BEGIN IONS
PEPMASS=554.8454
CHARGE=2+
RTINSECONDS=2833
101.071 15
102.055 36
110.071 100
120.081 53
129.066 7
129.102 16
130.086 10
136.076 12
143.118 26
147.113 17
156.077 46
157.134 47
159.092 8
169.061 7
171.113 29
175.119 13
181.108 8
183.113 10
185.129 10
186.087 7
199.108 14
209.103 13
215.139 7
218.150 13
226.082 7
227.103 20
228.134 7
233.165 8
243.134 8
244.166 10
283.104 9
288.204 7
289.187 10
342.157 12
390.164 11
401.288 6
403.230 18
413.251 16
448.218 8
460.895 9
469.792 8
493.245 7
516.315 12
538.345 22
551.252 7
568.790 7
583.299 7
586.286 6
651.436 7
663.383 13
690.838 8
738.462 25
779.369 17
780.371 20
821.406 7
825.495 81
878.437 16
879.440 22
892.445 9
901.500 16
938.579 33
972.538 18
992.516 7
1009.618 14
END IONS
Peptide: VAISSIHLLR [0.99]
Modifications: none; Calculated mass: 1107.6764 Da; Mass error: -0.2 ppm; Matched intensity: 36%; Bonds covered: 9 of 9; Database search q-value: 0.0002; Neutral mass: 1107.676 Da; Order not shown by the fragments: none
Assignments:
175.119: y1
288.204: y2
401.288: y3
538.345: y4
651.436: y5
738.462: y6
825.495: y7
413.251: y7²⁺
938.579: y8
469.792: y8²⁺
1009.618: y9
171.113: b2
143.118: a2
110.071: immonium H

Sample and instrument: Protease: trypsin. The fragmentation method was HCD.